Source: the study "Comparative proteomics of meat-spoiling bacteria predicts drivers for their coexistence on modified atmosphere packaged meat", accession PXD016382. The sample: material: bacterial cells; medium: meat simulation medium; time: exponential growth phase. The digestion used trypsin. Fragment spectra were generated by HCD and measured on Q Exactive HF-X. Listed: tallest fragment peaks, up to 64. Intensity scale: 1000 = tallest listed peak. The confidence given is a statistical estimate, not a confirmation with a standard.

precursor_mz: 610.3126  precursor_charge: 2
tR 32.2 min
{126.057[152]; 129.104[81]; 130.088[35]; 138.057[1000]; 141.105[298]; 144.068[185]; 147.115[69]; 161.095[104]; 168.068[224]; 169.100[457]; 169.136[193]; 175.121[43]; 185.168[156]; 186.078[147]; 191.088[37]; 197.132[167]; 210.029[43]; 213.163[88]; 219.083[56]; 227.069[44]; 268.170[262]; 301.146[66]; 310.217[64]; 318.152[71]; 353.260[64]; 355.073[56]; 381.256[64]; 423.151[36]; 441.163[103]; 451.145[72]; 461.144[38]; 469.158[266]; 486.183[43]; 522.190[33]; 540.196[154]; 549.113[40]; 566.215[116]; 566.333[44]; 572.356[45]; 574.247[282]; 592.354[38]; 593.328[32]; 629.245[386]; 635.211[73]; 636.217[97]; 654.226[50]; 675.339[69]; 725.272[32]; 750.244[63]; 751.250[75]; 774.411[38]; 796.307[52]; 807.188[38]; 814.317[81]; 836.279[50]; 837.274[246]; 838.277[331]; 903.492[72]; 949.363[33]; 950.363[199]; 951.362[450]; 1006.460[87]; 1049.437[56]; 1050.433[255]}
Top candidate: GLM[+15.9949]QVEGDQVK [fairly confident]
Calculated mass: 1218.5914 Da | Precursor mass error: +15.7 ppm | Share of listed intensity explained: 3% | Bond coverage: 4 of 10 | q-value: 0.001 | Source protein: Heme chaperone HemW (hemN, A0A1D2LDX4) | Position in protein: 349-359 | Precursor neutral mass: 1218.611 Da | Order not fixed by the main ion series: G1-M3, E6-V10
Explained peaks: {"130.088": "y1-NH3", "147.115": "y1", "318.152": "b3", "675.339": "y6", "774.411": "y7"}